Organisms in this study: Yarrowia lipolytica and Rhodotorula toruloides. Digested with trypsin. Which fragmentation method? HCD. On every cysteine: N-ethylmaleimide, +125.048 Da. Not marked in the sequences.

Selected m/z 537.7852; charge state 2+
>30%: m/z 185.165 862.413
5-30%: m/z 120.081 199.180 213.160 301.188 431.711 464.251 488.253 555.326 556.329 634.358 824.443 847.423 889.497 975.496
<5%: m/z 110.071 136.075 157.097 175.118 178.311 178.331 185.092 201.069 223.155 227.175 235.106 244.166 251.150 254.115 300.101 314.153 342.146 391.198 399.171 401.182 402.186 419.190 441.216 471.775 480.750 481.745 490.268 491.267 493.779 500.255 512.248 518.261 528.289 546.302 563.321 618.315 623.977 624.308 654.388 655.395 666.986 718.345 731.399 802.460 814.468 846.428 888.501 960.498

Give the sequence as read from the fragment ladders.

The neutral mass of the precursor (m/z 537.7852, 2+) is 1073.556 Da.

y series, C-terminal residue first, counted from water plus a proton (19.018):
y2 244.166: +225.148 = tentatively K + P, order unknown
y3 301.188: +57.022 = G
y4 464.251: +163.063 = Y
y5 563.321: +99.070 = V
y6 634.358: +71.037 = A
y7 862.413: +228.055 = C(+125.05)
y8 975.496: +113.083 = L/I
Step from the last y ion to MH+: 99.07 = V

Take a proton (1.007) as the start and read the b series from the N-terminus:
b2 213.160: +212.153 = tentatively L/I + V, order unknown
b3 441.216: +228.056 = C(+125.05)

These steps get as far as VLCAVYG<gap 225.148>, leaving the gaps open. Read L as L or I.

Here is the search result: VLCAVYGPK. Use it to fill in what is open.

225.148 = PK (calculated 225.148)
Peptide mass: 1073.558 Da (calculated).

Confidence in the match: 99%
Explained peaks:
- Y immonium, 136.08
- a2, 185.17
- b2, 213.16
- y2, 244.17
- internal CA, 300.10
- y3, 301.19
- internal LC-CO, 314.15
- internal LC, 342.15
- internal AVYG, 391.20
- internal CAV, 399.17
- y7^2, 431.71
- b3, 441.22
- y4, 464.25
- y8^2, 488.25
- y5, 563.32
- y6, 634.36
- y7, 862.41
- y8, 975.50